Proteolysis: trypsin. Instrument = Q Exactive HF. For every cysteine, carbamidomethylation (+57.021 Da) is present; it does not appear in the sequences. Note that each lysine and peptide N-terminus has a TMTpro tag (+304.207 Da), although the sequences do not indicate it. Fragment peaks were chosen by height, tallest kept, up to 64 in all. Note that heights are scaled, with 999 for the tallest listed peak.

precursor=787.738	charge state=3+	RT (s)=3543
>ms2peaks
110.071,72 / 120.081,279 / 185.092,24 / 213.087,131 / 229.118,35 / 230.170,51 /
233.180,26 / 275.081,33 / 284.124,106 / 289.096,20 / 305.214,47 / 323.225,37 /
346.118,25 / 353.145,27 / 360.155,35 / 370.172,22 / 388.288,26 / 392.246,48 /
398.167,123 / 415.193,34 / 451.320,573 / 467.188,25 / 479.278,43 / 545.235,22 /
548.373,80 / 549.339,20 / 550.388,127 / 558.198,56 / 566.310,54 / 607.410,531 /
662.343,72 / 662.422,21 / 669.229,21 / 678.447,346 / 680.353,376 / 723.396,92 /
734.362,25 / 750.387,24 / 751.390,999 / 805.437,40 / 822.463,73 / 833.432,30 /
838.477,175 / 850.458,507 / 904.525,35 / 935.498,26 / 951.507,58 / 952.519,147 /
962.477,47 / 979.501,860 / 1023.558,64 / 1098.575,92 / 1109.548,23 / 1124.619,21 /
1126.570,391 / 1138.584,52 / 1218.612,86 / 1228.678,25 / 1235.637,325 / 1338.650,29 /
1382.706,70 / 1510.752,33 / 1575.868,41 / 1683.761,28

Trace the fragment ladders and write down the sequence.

The neutral mass is 2360.192 Da for the 3+ precursor at m/z 787.738.

y ladder, read from the C-terminal end, beginning with water plus a proton (19.018):
y1 451.320: +432.302 = K(+304.21)
y2 550.388: +99.068 = V
y3 607.410: +57.022 = G
y4 678.447: +71.037 = A
y5 838.477: +160.030 = C(+57.02)
y6 952.519: +114.042 = N
y7 1023.558: +71.039 = A
y8 1138.584: +115.026 = D
y9 1235.637: +97.053 = P
y10 1382.706: +147.069 = F
MH+ minus the last y ion: 978.49 = a gap (residues unknown)

b fragments, read from the N-terminus, starting with one proton (1.007):
b1 392.246: +391.239 = S with the terminal +304.21
b2 479.278: +87.032 = S
b3 566.310: +87.032 = S
b4 680.353: +114.043 = N
b5 751.390: +71.037 = A
b6 850.458: +99.068 = V
b7 979.501: +129.043 = E
b8 1126.570: +147.069 = F
b10 1338.650: +212.080 = possibly D + P
b 1683.761: +345.111 = a gap (residues unknown)

Sequence matched: SSSNAVEFPDANCAGVK (theoretical mass 2360.193 Da).

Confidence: 99%
Peak identities:
- 120.081: imm F
- 185.092: internal-PD-CO
- 213.087: internal-PD
- 229.118: internal-VE
- 275.081: internal-NC
- 284.124: internal-PDA
- 289.096: internal-CAG
- 305.214: intact tag
- 346.118: internal-ANC
- 360.155: internal-FPD
- 392.246: b1+
- 398.167: internal-PDAN
- 451.320: y1+
- 479.278: b2+
- 550.388: y2+
- 558.198: internal-PDANC
- 566.310: b3+
- 607.410: y3+
- 662.343: b4-H2O+
- 678.447: y4+
- 680.353: b4+
- 723.396: a5+
- 734.362: b5-NH3+
- 751.390: b5+
- 822.463: a6+
- 833.432: b6-NH3+
- 838.477: y5+
- 850.458: b6+
- 935.498: y6-NH3+
- 951.507: a7+
- 952.519: y6+
- 962.477: b7-NH3+
- 979.501: b7+
- 1023.558: y7+
- 1098.575: a8+
- 1109.548: b8-NH3+
- 1126.570: b8+
- 1138.584: y8+
- 1218.612: y9-NH3+
- 1235.637: y9+
- 1338.650: b10+
- 1382.706: y10+
- 1683.761: b13+